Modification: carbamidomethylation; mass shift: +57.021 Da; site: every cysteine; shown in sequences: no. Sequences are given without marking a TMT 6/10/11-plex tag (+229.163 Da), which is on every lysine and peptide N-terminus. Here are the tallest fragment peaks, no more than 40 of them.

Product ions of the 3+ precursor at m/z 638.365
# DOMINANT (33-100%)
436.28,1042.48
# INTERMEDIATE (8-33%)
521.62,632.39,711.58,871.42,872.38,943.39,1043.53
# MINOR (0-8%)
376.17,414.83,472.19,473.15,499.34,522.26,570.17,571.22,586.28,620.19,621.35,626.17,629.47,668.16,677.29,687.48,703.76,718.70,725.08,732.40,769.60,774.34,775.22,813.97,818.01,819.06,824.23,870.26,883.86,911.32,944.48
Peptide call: IMQLLDVPPGEDK (confidence 99%)
Molecular formula: C80[13C]8H147N17[15N]2O25S
Calculated monoisotopic mass: 1912.0745 Da
Backbone bonds with an ion: 6 of 12
Protein match: Phenylalanine--tRNA ligase beta subunit (FARSB, Q9NSD9)
Species: Homo sapiens
Observed mass: 1912.073 Da
Residues whose order the peaks leave open: I1-D6, E11-D12
Matched peaks: y1 (376.17); y3 (620.19); y4 (677.29); y5 (774.34); y6 (871.42); y6++ (436.28); b6 (943.39); b6++ (472.19); b7 (1042.48); b7++ (521.62); y11-H2O++ or b11++ (711.58); prec-H2O+++ (632.39); y3 isotope (621.35); y5 isotope (775.22); y6 isotope (872.38); b6 isotope (944.48); b7 isotope (1043.53)

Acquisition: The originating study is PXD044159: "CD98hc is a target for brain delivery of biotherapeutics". Sample: Homo sapiens. Protease for the digest: trypsin. Spectra were acquired by CID fragmentation; the instrument was Orbitrap Fusion. Fragments were measured at unit resolution, so match them within 0.5 m/z.